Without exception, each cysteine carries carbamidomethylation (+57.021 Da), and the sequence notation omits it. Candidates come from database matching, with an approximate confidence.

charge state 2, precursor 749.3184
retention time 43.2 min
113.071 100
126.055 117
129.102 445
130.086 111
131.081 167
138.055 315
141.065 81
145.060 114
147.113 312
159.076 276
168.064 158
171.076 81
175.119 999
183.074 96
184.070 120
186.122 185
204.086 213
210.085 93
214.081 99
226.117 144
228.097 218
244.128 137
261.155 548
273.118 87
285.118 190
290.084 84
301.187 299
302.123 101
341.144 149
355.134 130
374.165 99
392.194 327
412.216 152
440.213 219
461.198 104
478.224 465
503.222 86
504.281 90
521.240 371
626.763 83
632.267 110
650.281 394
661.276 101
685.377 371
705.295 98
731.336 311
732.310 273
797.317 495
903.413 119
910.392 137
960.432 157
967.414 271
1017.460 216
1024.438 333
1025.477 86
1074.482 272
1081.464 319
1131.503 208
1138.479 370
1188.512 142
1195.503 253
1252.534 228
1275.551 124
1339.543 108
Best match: ASSGGGGGGLM[Oxidation]EEMNK - 99%
Modified residues: oxidation on M11
Elemental formula: C57H96N18O25S2
Theoretical neutral mass: 1496.6235 Da
Error: -0.9 ppm
Bonds covered: 14 of 15
Protein match: Ena/VASP-like protein (Evl, P70429)
Location: 256-271
Species: Mus musculus
Observed mass: 1496.622 Da
Order not fixed by the main ion series: A1-S2
Fragment ions: [(261.155, "y2"), (797.317, "y6"), (129.102, "y1-H2O"), (650.281, "y5"), (521.240, "y4"), (1138.479, "y11"), (1024.438, "y9"), (392.194, "y3"), (1081.464, "y10"), (147.113, "y1"), (159.076, "b2"), (1074.482, "y11-CH4SO"), (967.414, "y8"), (1195.503, "y12"), (1252.534, "y13"), (228.097, "b3-H2O"), (1017.460, "y10-CH4SO"), (1131.503, "y12-CH4SO"), (285.118, "b4-H2O"), (131.081, "a2"), (910.392, "y7"), (244.128, "y2-NH3"), (1275.551, "y14-CH4SO"), (145.060, "internal SG"), (130.086, "y1-NH3"), (632.267, "y5-H2O"), (1339.543, "y14"), (661.276, "y14-H2O++"), (705.295, "y15-NH3++"), (503.222, "y4-H2O"), (626.763, "y13++"), (141.065, "b2-H2O")]

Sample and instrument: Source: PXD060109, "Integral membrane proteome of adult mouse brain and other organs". Origin (species): Mus musculus. Conditions of this sample: genotype: wild type; material: spleen; extract: integral membrane fraction (carbonate-extracted); time: adult. The proteins underwent trypsin digestion.